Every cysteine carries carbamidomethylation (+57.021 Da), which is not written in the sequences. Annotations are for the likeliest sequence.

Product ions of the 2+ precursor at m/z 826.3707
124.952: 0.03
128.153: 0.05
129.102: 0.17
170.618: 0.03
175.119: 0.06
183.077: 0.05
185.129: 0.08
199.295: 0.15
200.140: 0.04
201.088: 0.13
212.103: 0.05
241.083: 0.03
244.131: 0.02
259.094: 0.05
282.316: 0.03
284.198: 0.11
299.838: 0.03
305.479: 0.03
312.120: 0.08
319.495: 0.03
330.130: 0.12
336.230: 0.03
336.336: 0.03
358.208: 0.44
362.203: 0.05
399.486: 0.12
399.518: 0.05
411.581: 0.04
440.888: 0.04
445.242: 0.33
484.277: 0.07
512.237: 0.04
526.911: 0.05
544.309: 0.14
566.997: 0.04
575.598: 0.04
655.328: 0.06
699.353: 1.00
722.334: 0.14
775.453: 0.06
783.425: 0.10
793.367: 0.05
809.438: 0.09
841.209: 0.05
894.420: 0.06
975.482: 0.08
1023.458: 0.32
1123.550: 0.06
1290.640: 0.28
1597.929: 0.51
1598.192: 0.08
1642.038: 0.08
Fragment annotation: 362.203 = y3, 722.334 = y7, 793.367 = y8, 894.420 = y9, 1023.458 = y10, 512.237 = y10++, 201.088 = b2, 330.130 = b3, 129.102 = y1-H2O, 244.131 = y2-NH3, 183.077 = b2-H2O, 312.120 = b3-H2O
Candidate peptides:
- EAEEAVETASSGETNK, 0.90
PTMs: none
Error: +2.9 ppm
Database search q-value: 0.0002
Protein match: 26S proteasome non-ATPase regulatory subunit 1 (A0A5K4FCI3)
Organism: Schistosoma mansoni
Measured neutral mass: 1650.727 Da

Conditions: Biological source: Schistosoma mansoni. Conditions of this sample: material: esophageal fragment; time: adult, 45 days after mouse infection. Proteolysis was carried out with trypsin.